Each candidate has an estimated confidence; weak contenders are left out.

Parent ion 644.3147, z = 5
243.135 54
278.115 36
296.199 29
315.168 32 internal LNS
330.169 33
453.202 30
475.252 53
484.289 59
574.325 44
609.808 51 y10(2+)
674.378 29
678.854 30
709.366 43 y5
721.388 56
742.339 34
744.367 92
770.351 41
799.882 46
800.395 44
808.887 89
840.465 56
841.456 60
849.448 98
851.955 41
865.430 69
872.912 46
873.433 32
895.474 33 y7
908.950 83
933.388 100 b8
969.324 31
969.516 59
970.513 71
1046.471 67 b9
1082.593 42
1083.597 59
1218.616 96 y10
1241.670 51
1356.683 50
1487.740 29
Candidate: ANDHQGFYLLNSIIEHM[Oxidation]PPESVDQYRK
Confidence in the match: about even
Measured neutral mass: 3216.537 Da

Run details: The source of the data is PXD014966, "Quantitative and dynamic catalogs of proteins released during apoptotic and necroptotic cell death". The sample material stems from Homo sapiens. Sample conditions: time: 7 h; method: label-free. Proteolytic enzyme: trypsin. Dissociation method: HCD.